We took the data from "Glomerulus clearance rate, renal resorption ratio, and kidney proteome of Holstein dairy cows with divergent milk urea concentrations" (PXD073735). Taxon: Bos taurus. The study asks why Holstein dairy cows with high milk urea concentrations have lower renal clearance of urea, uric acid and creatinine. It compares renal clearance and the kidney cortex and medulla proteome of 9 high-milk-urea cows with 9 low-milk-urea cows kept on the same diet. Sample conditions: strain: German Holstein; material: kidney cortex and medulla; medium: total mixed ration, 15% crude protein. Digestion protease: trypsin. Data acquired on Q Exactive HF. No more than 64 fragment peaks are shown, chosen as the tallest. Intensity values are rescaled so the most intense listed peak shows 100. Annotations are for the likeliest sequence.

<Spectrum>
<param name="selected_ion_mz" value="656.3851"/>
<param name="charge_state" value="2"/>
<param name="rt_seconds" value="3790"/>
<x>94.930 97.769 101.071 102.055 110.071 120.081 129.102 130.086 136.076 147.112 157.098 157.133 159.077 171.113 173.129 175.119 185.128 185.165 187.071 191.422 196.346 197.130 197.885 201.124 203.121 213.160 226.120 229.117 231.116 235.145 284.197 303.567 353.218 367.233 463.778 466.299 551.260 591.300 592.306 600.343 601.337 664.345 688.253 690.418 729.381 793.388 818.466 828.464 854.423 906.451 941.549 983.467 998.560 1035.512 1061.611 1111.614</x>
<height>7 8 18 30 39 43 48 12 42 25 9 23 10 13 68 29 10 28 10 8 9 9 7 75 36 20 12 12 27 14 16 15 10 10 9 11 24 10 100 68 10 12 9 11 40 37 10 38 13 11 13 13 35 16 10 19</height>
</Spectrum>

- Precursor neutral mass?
  It comes to 1310.756 Da, via (m/z − 1.00728) × 2.

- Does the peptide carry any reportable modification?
  None to report.

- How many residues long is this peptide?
  13 residues long.

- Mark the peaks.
  175.119 (y(1) +R); 600.343 (y(6)); 729.381 (y(7) +E); 828.464 (y(8) +V); 941.549 (y(9) +L); 998.560 (y(10) +G); 201.124 (b(2) +TV); 353.218 (b(4)-H2O); 466.299 (b(5)-H2O); 173.129 (a(2)); 284.197 (internal LGL); 102.055 (imm E)

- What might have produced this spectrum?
  TVLGLVEPGTLGR, probability 99%

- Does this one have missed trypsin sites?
  Zero.

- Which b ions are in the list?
  b2.

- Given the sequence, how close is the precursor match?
  The theoretical value, m/z 656.3852, yields a relative error of -0.1 ppm.

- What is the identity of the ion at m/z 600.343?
  You are looking at y(6) at m/z 600.343, which corresponds to the last 6 residues (PGTLGR), charge 1+.